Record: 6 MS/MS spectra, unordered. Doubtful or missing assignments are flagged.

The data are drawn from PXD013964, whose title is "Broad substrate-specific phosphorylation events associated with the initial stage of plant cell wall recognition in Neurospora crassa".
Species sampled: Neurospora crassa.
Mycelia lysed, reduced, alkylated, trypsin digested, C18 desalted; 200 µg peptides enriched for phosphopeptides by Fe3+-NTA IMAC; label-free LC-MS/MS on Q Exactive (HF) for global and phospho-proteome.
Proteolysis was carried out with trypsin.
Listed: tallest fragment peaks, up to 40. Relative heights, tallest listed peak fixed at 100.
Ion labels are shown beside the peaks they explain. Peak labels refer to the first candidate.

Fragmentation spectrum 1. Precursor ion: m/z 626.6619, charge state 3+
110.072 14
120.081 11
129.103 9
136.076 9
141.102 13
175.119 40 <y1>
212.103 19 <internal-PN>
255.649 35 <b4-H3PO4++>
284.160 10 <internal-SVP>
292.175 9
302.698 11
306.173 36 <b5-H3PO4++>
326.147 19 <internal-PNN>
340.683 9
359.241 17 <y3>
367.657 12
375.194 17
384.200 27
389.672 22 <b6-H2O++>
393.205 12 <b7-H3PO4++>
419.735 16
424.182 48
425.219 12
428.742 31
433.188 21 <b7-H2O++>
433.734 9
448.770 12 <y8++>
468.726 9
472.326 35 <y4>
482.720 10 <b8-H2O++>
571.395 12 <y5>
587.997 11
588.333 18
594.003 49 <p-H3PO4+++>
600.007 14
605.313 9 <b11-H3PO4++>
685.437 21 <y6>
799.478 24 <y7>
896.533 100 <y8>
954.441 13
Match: RRQS[Phospho]TSSVPNNVIALR
Confidence: 80%
Lower-ranked matches: RRQST[Phospho]SSVPNNVIALR, probability 10%
Source protein: C2H2 type zinc finger domain-containing protein (NCU07952, Q7S932)

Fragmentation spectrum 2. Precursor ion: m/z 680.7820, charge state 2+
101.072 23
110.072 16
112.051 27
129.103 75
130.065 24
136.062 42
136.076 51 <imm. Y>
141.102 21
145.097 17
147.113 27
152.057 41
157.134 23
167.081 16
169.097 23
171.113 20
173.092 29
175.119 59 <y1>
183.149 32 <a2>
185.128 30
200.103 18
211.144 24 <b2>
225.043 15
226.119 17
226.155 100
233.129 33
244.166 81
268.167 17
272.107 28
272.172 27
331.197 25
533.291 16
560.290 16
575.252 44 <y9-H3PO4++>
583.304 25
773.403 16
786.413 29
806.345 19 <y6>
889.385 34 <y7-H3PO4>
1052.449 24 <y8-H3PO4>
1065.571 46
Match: LPYT[Phospho]TYVS[Phospho]TR
Confidence: 30%
Lower-ranked matches: LPYT[Phospho]TY[Phospho]VSTR, probability 25%; LPYT[Phospho]TYVST[Phospho]R, probability 15%; LPYT[Phospho]T[Phospho]YVSTR, probability 15%
Source protein: Serine/threonine-protein kinase MAK (prk-8, Q1K5L2)

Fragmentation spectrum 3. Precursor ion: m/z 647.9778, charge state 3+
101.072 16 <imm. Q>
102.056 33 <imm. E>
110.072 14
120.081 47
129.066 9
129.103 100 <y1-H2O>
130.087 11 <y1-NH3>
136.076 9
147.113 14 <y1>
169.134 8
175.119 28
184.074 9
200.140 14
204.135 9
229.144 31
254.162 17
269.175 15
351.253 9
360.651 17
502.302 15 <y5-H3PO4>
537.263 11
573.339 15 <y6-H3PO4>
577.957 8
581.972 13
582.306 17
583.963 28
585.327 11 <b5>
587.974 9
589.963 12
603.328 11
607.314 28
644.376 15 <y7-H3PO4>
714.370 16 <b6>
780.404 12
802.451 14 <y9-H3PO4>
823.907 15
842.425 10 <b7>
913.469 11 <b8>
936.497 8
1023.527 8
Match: KLDEVEQAEGTAAAS[Phospho]SKK
Confidence: 70%
Lower-ranked matches: KLDEVEQAEGTAAASS[Phospho]KK, probability 30%
Source protein: Histone acetyltransferase type B catalytic subunit (hat-1, Q7RYU8)

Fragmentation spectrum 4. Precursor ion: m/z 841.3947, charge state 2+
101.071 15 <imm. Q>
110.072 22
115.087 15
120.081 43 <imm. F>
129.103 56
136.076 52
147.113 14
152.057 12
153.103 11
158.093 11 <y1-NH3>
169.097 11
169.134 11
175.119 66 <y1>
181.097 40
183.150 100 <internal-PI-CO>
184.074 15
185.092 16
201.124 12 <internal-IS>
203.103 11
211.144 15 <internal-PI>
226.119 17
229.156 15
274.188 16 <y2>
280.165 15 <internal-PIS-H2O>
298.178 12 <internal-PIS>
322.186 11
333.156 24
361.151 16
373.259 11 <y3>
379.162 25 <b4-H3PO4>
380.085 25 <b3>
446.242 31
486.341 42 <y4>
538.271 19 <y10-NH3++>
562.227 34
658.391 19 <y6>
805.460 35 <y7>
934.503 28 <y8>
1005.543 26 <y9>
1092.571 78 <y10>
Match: [Gln->pyro-Glu]-QST[Phospho]PISAEFGDLVVR
Confidence: 70%
Lower-ranked matches: [Gln->pyro-Glu]-QS[Phospho]TPISAEFGDLVVR, probability 30%
Source protein: Aspartate-semialdehyde dehydrogenase (hom-1, Q7SF95)

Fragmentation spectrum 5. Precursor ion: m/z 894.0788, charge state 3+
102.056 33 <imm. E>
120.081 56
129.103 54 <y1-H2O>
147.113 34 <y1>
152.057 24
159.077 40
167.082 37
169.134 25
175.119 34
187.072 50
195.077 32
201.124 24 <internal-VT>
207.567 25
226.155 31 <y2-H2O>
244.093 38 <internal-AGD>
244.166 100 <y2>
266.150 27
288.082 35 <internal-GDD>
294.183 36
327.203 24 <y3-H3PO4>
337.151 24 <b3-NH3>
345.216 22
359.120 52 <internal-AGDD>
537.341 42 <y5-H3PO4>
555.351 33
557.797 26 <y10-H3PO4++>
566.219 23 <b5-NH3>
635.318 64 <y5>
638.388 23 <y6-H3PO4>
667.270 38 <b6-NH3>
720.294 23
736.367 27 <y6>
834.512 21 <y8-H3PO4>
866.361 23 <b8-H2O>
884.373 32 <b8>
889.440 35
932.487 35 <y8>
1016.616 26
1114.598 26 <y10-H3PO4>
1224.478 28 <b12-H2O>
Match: QPQNDTAEAGDDLIIS[Phospho]PVTPLT[Phospho]PK
Confidence: 80%
Lower-ranked matches: QPQNDTAEAGDDLIIS[Phospho]PVT[Phospho]PLTPK, probability 5%
Source protein: Uncharacterized protein (NCU07192, Q1K5V2)

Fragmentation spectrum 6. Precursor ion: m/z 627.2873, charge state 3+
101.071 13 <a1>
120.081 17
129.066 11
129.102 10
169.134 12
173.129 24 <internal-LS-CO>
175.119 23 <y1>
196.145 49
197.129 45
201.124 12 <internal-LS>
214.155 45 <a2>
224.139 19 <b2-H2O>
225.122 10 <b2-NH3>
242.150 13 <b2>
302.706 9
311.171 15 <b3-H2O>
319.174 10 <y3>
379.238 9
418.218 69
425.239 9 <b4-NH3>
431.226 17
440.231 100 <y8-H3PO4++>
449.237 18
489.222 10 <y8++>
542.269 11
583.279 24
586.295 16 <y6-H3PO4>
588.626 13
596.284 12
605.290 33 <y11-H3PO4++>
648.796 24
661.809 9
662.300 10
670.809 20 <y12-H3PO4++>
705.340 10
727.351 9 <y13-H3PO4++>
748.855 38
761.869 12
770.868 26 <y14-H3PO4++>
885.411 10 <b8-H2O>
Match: QLSLMSQDHRPTS[Phospho]SGR
Confidence: 65%
Lower-ranked matches: QLSLMSQDHRPT[Phospho]SSGR, probability 25%; QLSLMSQDHRPTSS[Phospho]GR, probability 5%
Source protein: C2H2-type domain-containing protein (NCU00073, Q7RX77)